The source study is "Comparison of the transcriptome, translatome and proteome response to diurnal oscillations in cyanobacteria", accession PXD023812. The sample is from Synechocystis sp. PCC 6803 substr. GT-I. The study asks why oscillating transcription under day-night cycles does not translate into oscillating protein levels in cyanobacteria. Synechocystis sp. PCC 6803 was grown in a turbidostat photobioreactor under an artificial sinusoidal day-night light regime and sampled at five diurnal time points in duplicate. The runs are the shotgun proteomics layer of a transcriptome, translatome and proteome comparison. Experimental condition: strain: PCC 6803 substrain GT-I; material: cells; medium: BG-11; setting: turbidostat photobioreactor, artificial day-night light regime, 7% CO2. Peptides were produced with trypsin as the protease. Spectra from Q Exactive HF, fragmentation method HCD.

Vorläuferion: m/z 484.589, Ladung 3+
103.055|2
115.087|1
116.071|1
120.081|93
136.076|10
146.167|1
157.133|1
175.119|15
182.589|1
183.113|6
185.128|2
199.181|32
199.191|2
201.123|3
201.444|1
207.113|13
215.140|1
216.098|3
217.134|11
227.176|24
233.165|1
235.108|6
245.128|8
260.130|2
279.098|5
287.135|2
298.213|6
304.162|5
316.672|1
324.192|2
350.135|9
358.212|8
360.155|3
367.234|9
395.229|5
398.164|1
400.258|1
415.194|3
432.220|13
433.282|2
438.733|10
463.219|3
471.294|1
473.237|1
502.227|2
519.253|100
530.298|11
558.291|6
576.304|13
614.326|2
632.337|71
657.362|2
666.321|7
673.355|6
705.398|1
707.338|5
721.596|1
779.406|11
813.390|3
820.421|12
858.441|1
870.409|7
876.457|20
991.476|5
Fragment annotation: 175.119 = y1+ +R, 304.162 = y2+ +E, 432.220 = y3+ +Q, 519.253 = y4+ +S, 260.130 = y4++, 632.337 = y5+ +I, 316.672 = y5++, 779.406 = y6+ +F, 876.457 = y7+ +P, 438.733 = y7++, 991.476 = y8+ +D, 227.176 = b2+ +LL, 298.213 = b3+ +A, 576.304 = b5+ +YD, 673.355 = b6+ +P, 820.421 = b7+ +F, 287.135 = y2-NH3+, 415.194 = y3-NH3+, 502.227 = y4-NH3+, 614.326 = y5-H2O+, 858.441 = y7-H2O+, 558.291 = b5-H2O+, 199.181 = a2+, 157.133 = int(LA-CO), 183.113 = int(IS-H2O), 185.128 = int(LA), 201.123 = int(IS), 207.113 = int(AY-CO), 216.098 = int(SQ), 217.134 = int(PF-CO), 235.108 = int(AY), 245.128 = int(PF), 279.098 = int(YD), 350.135 = int(AYD), 358.212 = int(PFI), 360.155 = int(DPF), 463.219 = int(LAYD), 473.237 = int(DPFI), 120.081 = imm(F), 136.076 = imm(Y)
Possible peptides: {"LLAYDPFISQER": "secure, 99%"}
Calculated mass: 1450.7456 Da
Explained intensity: 88%
Backbone bonds with an ion: 10 of 11
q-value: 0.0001
Source protein: D-3-phosphoglycerate dehydrogenase (serA, P73821)
Stretches of unproven order: none